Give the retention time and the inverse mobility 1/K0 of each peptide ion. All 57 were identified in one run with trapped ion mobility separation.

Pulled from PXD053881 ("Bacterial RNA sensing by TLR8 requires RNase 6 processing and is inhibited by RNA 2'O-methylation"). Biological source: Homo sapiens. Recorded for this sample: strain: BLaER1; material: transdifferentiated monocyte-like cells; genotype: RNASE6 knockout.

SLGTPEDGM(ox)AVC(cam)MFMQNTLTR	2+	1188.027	81.4	1.253
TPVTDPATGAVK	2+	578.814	18.1	0.847
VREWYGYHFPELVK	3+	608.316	64.1	0.921
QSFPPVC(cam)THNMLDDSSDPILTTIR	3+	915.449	77.1	0.985
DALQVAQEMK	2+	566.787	42.0	0.888
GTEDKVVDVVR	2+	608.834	22.0	0.942
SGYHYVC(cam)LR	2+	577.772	20.8	0.913
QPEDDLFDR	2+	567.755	36.6	0.866
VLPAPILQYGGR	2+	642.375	62.9	0.919
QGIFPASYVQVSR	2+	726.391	63.9	0.986
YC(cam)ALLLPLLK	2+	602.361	84.5	0.930
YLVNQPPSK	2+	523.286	17.1	0.854
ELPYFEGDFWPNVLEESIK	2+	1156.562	93.0	1.251
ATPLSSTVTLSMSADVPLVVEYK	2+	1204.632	87.2	1.279
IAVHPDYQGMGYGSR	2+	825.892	34.2	1.049
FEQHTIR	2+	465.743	39.5	0.828
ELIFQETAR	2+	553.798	42.7	0.865
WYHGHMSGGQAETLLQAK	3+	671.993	38.6	0.867
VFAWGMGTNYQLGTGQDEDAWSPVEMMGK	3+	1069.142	89.3	0.997
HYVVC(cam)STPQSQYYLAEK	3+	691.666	39.9	0.891
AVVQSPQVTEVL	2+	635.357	67.8	0.919
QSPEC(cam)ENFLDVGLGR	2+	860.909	69.4	1.052
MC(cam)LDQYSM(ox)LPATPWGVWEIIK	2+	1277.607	92.9	1.351
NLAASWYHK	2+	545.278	25.1	0.860
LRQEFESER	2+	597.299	8.8	0.910
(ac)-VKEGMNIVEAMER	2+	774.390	68.1	1.021
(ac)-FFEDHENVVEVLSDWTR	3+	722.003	94.6	0.866
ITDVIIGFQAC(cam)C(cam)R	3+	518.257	65.7	0.832
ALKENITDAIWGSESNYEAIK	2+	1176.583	71.6	1.277
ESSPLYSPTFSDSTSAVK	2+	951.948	55.2	1.104
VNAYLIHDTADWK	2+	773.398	48.2	1.046
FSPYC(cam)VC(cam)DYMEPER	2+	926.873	68.2	1.081
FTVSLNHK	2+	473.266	19.9	0.806
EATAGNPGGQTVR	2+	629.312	7.4	0.893
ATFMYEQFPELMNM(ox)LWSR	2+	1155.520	92.6	1.247
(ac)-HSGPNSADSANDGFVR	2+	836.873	22.2	1.033
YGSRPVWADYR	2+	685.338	33.8	0.956
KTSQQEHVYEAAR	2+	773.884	6.2	1.005
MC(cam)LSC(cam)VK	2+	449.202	18.2	0.775
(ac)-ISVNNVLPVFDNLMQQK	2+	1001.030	91.9	1.178
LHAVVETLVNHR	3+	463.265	27.3	0.789
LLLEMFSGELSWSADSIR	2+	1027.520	91.6	1.185
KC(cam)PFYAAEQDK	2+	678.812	14.2	0.953
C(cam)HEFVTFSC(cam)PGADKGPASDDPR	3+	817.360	38.5	0.899
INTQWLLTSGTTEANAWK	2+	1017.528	77.9	1.184
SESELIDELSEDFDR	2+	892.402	84.1	1.090
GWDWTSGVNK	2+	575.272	49.8	0.860
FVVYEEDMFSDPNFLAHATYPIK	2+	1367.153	86.0	1.399
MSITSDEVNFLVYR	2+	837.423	78.4	1.065
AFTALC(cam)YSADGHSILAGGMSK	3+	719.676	66.9	0.888
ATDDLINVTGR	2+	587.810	40.5	0.874
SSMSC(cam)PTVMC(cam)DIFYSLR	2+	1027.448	87.1	1.179
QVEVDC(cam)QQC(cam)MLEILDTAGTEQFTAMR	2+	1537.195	88.7	1.448
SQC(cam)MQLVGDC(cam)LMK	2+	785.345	57.9	1.029
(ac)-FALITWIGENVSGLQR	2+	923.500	95.4	1.182
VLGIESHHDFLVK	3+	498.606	44.2	0.778
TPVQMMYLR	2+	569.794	51.8	0.892